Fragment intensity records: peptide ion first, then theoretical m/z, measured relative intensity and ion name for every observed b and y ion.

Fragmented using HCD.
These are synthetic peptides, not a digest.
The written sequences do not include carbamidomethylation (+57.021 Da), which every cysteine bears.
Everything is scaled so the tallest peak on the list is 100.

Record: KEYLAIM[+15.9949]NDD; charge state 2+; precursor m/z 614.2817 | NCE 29
134.045 | 11 <y(1)>
249.072 | 26 <y(2)>
258.145 | 23 <b(2)>
303.168 | 1 <b(5) 2+>
359.710 | 3 <b(6) 2+>
363.115 | 23 <y(3)>
421.208 | 24 <b(3)>
433.228 | 11 <b(7) 2+>
510.150 | 62 <y(4)>
534.292 | 51 <b(4)>
547.763 | 10 <b(9) 2+>
605.329 | 75 <b(5)>
623.234 | 18 <y(5)>
694.271 | 8 <y(6)>
718.413 | 100 <b(6)>
807.355 | 5 <y(7)>
865.449 | 26 <b(7)>
970.419 | 1 <y(8)>
979.492 | 9 <b(8)>
1094.519 | 3 <b(9)>

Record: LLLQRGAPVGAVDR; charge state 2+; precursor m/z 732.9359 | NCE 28
175.119 | 100 <y(1)>
227.175 | 10 <b(2)>
290.146 | 7 <y(2)>
517.273 | 9 <y(5)>
624.419 | 13 <b(5)>
713.394 | 21 <y(7)>
752.478 | 21 <b(7)>
841.453 | 29 <y(9)>
948.599 | 10 <b(9)>
1076.657 | 12 <b(11)>
1175.726 | 10 <b(12)>
1290.753 | 89 <b(13)>

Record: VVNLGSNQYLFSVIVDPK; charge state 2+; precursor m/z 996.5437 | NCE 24
199.144 | 15 <b(2)>
244.166 | 100 <y(2)>
313.187 | 75 <b(3)>
359.193 | 41 <y(3)>
426.271 | 22 <b(4)>
458.261 | 19 <y(4)>
483.293 | 8 <b(5)>
570.325 | 6 <b(6)>
571.345 | 48 <y(5)>
670.413 | 8 <y(6)>
757.445 | 29 <y(7)>
812.426 | 13 <b(8)>
840.454 | 22 <y(15) 2+>
897.475 | 24 <y(16) 2+>
904.514 | 38 <y(8)>
975.489 | 19 <b(9)>
1017.598 | 27 <y(9)>
1088.573 | 9 <b(10)>
1180.661 | 34 <y(10)>
1235.642 | 6 <b(11)>
1308.720 | 14 <y(11)>
1422.763 | 20 <y(12)>
1509.795 | 22 <y(13)>
1566.816 | 49 <y(14)>

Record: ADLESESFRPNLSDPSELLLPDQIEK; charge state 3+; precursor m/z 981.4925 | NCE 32
147.113 | 4 <y(1)>
187.071 | 5 <b(2)>
276.155 | 5 <y(2)>
300.155 | 12 <b(3)>
365.193 | 2 <y(6) 2+>
389.239 | 5 <y(3)>
429.198 | 4 <b(4)>
517.298 | 9 <y(4)>
632.325 | 4 <y(5)>
691.382 | 2 <y(12) 2+>
723.847 | 1 <b(13) 2+>
729.378 | 100 <y(6)>
732.305 | 1 <b(7)>
829.886 | 2 <b(15) 2+>
842.462 | 39 <y(7)>
937.924 | 2 <b(17) 2+>
955.546 | 22 <y(8)>
994.466 | 3 <b(18) 2+>
1032.552 | 3 <y(18) 2+>
1035.474 | 18 <b(9)>
1051.008 | 1 <b(19) 2+>
1068.630 | 11 <y(9)>
1106.086 | 1 <y(19) 2+>
1149.602 | 4 <y(20) 2+>
1197.672 | 4 <y(10)>
1213.590 | 1 <b(22) 2+>
1246.570 | 2 <b(11)>
1257.640 | 7 <y(22) 2+>
1284.705 | 4 <y(11)>
1322.161 | 3 <y(23) 2+>
1359.654 | 6 <b(12)>
1381.757 | 10 <y(12)>
1446.686 | 8 <b(13)>
1496.784 | 1 <y(13)>
1561.713 | 26 <b(14)>
1874.840 | 2 <b(17)>

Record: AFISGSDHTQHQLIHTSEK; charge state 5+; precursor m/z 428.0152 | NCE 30
147.113 | 60 <y(1)>
219.113 | 60 <b(2)>
276.155 | 9 <y(2)>
301.151 | 15 <y(5) 2+>
357.693 | 4 <y(6) 2+>
363.187 | 24 <y(3)>
464.235 | 49 <y(4)>
486.920 | 8 <y(12) 3+>
525.262 | 16 <y(13) 3+>
546.793 | 7 <y(9) 2+>
554.273 | 23 <y(14) 3+>
573.280 | 58 <y(15) 3+>
601.294 | 70 <y(5)>
602.291 | 100 <y(16) 3+>
661.347 | 21 <y(11) 2+>
714.378 | 46 <y(6)>
729.876 | 8 <y(12) 2+>
827.462 | 40 <y(7)>
955.521 | 13 <y(8)>
1092.580 | 5 <y(9)>

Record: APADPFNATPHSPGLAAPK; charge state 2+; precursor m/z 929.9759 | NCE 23
147.113 | 1 <y(1)>
244.166 | 18 <y(2)>
315.203 | 5 <y(3)>
355.161 | 11 <b(4)>
599.282 | 2 <b(6)>
653.398 | 13 <y(7)>
713.325 | 3 <b(7)>
740.430 | 6 <y(8)>
752.899 | 100 <y(15) 2+>
772.878 | 2 <b(16) 2+>
784.362 | 10 <b(8)>
808.397 | 17 <b(17) 2+>
810.412 | 11 <y(16) 2+>
845.931 | 11 <y(17) 2+>
885.410 | 17 <b(9)>
894.457 | 9 <y(18) 2+>
974.542 | 41 <y(10)>
1075.589 | 10 <y(11)>
1119.522 | 5 <b(11)>
1146.627 | 8 <y(12)>
1206.554 | 12 <b(12)>
1260.670 | 5 <y(13)>
1407.738 | 1 <y(14)>
1504.791 | 6 <y(15)>
1615.786 | 5 <b(17)>

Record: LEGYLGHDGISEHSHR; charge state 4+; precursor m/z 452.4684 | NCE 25
175.119 | 3 <y(1)>
243.134 | 15 <b(2)>
268.638 | 3 <y(4) 2+>
300.155 | 1 <b(3)>
312.178 | 2 <y(2)>
376.675 | 2 <y(6) 2+>
392.183 | 4 <y(10) 3+>
399.210 | 5 <y(3)>
411.190 | 7 <y(11) 3+>
433.217 | 1 <y(7) 2+>
448.885 | 15 <y(12) 3+>
461.728 | 4 <y(8) 2+>
503.239 | 8 <y(13) 3+>
519.242 | 6 <y(9) 2+>
522.247 | 100 <y(14) 3+>
528.261 | 1 <b(10) 2+>
536.269 | 3 <y(4)>
565.261 | 32 <y(15) 3+>
587.771 | 9 <y(10) 2+>
616.282 | 26 <y(11) 2+>
672.824 | 13 <y(12) 2+>
752.343 | 2 <y(6)>
1037.476 | 1 <y(9)>

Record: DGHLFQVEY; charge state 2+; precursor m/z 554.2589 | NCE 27
182.081 | 86 <y(1)>
310.115 | 10 <b(3)>
311.124 | 13 <y(2)>
349.666 | 20 <b(6) 2+>
399.201 | 12 <b(7) 2+>
410.192 | 4 <y(3)>
423.199 | 20 <b(4)>
463.722 | 7 <b(8) 2+>
538.251 | 1 <y(4)>
570.267 | 23 <b(5)>
685.319 | 1 <y(5)>
698.326 | 89 <b(6)>
797.394 | 100 <b(7)>
798.403 | 28 <y(6)>
926.437 | 81 <b(8)>

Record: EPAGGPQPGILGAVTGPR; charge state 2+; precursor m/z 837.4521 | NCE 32
175.119 | 1 <y(1)>
227.103 | 2 <b(2)>
272.172 | 2 <y(2)>
298.140 | 1 <b(3)>
329.193 | 5 <y(3)>
355.161 | 2 <b(4)>
412.183 | 4 <b(5)>
430.241 | 7 <y(4)>
509.235 | 2 <b(6)>
519.309 | 6 <y(11) 2+>
529.309 | 4 <y(5)>
600.346 | 2 <y(6)>
631.864 | 3 <y(13) 2+>
637.294 | 5 <b(7)>
657.368 | 18 <y(7)>
660.375 | 1 <y(14) 2+>
688.886 | 1 <y(15) 2+>
724.404 | 1 <y(16) 2+>
770.452 | 19 <y(8)>
772.931 | 5 <y(17) 2+>
883.536 | 4 <y(9)>
904.452 | 1 <b(10)>
940.557 | 8 <y(10)>
1017.536 | 1 <b(11)>
1037.610 | 100 <y(11)>
1145.595 | 1 <b(13)>
1165.669 | 4 <y(12)>
1262.722 | 11 <y(13)>
1319.743 | 4 <y(14)>
1376.765 | 6 <y(15)>
1447.802 | 4 <y(16)>

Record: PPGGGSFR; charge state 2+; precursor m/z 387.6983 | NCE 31
175.119 | 13 <y(1)>
195.113 | 2 <b(2)>
322.187 | 2 <y(2)>
339.172 | 65 <y(7) 2+>
409.219 | 2 <y(3)>
453.209 | 1 <b(6)>
466.241 | 3 <y(4)>
523.262 | 19 <y(5)>
580.284 | 100 <y(6)>
677.337 | 97 <y(7)>